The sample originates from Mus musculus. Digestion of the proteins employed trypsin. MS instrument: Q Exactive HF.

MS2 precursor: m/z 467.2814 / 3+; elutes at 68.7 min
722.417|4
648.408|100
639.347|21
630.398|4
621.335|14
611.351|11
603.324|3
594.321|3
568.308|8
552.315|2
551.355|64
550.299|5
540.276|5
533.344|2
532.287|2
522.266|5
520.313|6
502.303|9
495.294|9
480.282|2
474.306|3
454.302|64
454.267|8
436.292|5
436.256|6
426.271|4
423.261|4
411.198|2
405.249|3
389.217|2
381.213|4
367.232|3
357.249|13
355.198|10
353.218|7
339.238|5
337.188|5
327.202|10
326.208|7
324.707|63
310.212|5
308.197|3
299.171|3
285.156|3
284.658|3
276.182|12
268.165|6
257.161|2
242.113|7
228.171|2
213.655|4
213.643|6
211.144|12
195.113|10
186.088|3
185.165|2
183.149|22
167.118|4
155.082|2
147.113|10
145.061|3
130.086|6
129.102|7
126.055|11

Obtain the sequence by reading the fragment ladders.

The uncharged mass of the precursor at m/z 467.2814 (3+) is 1398.822 Da.

y-ion ladder, read starting at the C-terminus, from H2O plus a proton (19.018):
y1 147.113: +128.095 = K
y3 357.249: +210.136 = a mass that would fit L/I + P
y4 454.302: +97.053 = P
y5 551.355: +97.053 = P
y6 648.408: +97.053 = P
Interval from the last y ion to the full peptide (MH+): 751.42 = a gap (residues unknown)

b ladder, starting at 1.007 for a proton, read from the N-terminus:
b2 145.061: +144.054 = a mass that would fit G + S
b3 242.113: +97.052 = P
b4 355.198: +113.085 = L/I
b5 454.267: +99.069 = V
b 568.308: +114.041 = maybe N, or G + G
b 639.347: +71.039 = A

The complement of y 648.408 lies 113.08 from b 639.347: L/I

What the steps support is {144.054}PLV{114.041}ALPPP{210.136}K; they leave the rest open. Leu and Ile weigh the same, so both are written L.

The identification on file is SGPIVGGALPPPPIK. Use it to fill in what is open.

144.054: SG, 144.053 by calculation
114.041: GG, 114.043 by calculation
210.136: PI, 210.137 by calculation
Peptide mass: 1398.823 Da (calculated).

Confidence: confident
Assignments:
y1 147.113
y3 357.249
y4 454.302
y5 551.355
y5^2 276.182
y6 648.408
y6^2 324.707
b2 145.061
b3 242.113
b4 355.198
b5 454.267
b7 568.308
b8 639.347
y1-18 129.102
y1-17 130.086
y3-18 339.238
y4-18 436.292
b4-18 337.188
b5-18 436.256
b7-18 550.299
b8-18 621.335
a4 327.202
a5 426.271
a8 611.351
int(GP) 155.082
int(PP-28) 167.118
int(PI-28) 183.149
int(GGA) 186.088
int(PP) 195.113
int(PI) 211.144
int(GPI) 268.165
int(VGGA) 285.156
int(GGAL) 299.171
int(LPP) 308.197
int(PIV) 310.212
int(GPIV) 367.232
int(PPPP) 389.217
int(LPPP) 405.249
int(PIVGGA) 495.294
int(PPPPI) 502.303